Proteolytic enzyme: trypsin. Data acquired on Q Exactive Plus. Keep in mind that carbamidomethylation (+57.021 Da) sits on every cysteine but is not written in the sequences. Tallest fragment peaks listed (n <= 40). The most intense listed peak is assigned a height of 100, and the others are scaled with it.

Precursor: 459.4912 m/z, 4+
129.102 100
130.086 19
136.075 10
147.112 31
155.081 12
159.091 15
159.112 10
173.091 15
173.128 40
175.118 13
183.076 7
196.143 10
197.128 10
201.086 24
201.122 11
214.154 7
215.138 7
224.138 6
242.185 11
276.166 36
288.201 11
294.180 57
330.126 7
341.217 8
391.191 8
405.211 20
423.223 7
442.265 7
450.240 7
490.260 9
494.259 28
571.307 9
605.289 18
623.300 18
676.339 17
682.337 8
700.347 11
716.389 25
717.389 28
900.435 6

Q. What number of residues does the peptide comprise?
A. 16 amino acid residues.

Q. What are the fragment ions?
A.
ion	m/z
y1	147.112
y2	294.180
y3	423.223
y4	494.259
y5	623.300
b2	242.185
b4	442.265
b5	571.307
b6	700.347
y1-H2O	129.102
y1-NH3	130.086
y3-H2O	405.211
y5-H2O	605.289
b6-H2O	682.337
internal-AEE	330.126

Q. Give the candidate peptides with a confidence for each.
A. IKAEEEKLEAAEAEFK
Confidence in the match: 99%

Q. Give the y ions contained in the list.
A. y1, y2, y3, y4 and y5.

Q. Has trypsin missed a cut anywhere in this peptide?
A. The enzyme failed to cut after K2 and K7, giving a count of 2.

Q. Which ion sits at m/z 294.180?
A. What appears at m/z 294.180 is y2, namely the last 2 residues (FK), charge 1+.